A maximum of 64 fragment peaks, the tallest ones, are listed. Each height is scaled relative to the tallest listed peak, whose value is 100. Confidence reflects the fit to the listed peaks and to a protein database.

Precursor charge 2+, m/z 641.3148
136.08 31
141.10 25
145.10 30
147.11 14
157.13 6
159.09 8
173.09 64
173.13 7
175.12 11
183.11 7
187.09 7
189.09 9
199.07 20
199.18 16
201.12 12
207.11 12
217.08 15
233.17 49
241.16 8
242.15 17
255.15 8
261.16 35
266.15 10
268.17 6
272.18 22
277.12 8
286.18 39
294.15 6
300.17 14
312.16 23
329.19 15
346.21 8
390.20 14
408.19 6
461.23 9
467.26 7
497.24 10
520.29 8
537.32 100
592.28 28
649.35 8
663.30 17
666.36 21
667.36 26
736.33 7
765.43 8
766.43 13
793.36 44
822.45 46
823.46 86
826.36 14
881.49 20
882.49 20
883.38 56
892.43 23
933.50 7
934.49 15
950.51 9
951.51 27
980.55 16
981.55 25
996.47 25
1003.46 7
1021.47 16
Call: LFEVGGSPSC[+57.0215]TK
Match confidence: confident
Other candidates: none
PTMs: carbamidomethylation on C10
Bond coverage: 7 of 11
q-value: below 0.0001
From protein: Serine/threonine-protein phosphatase (cna, Q95P82)
Location: 99-110
Protein's organism: Bombyx mori
Order not fixed by the main ion series: L1-F2, G6-S7, P8-S9, C10-T11
Explained peaks: y_1 147.11, y_3 408.19, y_5 592.28, y_7 736.33, y_8 793.36, y_9 892.43, y_10 1021.47, b_2 261.16, b_3 390.20, y_10-H2O 1003.46, a_2 233.17
Probable second peptide in the scan: TALLGYSDDQAK [z=2] - b_2 173.09, b_3 286.18, y_3 346.21, y_6 663.30, y_8 883.38, y_9 996.47

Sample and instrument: This one is from Bombyx mori. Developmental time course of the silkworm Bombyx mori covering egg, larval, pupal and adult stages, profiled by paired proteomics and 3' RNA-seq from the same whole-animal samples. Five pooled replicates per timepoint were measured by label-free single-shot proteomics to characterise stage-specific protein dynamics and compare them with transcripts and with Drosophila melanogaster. Experimental condition: material: whole animal; time: egg, freshly laid (white); stage: egg. enzyme=trypsin. How were the spectra acquired? On Orbitrap Exploris 480, using HCD.